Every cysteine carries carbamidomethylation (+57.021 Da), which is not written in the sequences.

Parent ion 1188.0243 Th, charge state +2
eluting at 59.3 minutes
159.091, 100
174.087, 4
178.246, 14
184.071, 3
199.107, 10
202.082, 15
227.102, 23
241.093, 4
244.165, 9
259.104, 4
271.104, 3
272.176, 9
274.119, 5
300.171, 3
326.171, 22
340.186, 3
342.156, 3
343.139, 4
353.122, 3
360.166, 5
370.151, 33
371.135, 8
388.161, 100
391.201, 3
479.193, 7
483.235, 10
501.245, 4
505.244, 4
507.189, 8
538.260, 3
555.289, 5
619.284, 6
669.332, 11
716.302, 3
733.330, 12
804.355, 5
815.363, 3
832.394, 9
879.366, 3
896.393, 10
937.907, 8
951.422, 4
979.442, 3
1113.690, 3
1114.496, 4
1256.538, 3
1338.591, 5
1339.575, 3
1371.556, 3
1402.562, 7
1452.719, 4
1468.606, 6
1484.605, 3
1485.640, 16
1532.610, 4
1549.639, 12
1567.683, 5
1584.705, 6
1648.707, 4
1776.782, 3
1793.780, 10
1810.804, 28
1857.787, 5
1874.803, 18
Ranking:
1. NSWLPEVFN[Ammonia-loss]DFFYNNNM[Oxidation]PK | 70%
Peaks accounted for: y2 +PK = 244.165, y3 +M[Oxidation] = 391.201, y4 +N = 505.244, y5 +N = 619.284, y6 +N = 733.330, y7 +Y = 896.393, y11 = 1402.562, y12 +F = 1549.639, y13 +V = 1648.707, y15 +PE = 1874.803, y15^2 = 937.907, b2 +NS = 202.082, b3 +W = 388.161, b4 +L = 501.245, y5-CH4SO = 555.289, y6-CH4SO = 669.332, y6-NH3 = 716.302, y7-CH4SO = 832.394, y7-NH3 = 879.366, y12-CH4SO = 1485.640, y12-NH3 = 1532.610, y13-CH4SO = 1584.705, y15-CH4SO = 1810.804, y15-NH3 = 1857.787, b2-H2O = 184.071, b3-H2O = 370.151, b3-NH3 = 371.135, b4-H2O = 483.235, a2 = 174.087, a3 = 360.166, int(PE-CO) = 199.107, int(PE) = 227.102, int(WL-CO) = 272.176, int(SW) = 274.119, int(WL) = 300.171, int(PEV) = 326.171, int(LPE) = 340.186, int(FN[Ammonia-loss]DF) = 507.189, imm. W = 159.091

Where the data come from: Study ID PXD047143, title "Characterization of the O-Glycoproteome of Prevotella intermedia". Origin (species): Prevotella intermedia ATCC 25611 = DSM 20706. The sample: strain: ATCC 25611. Digestion: trypsin. The instrument used was Orbitrap Fusion Lumos.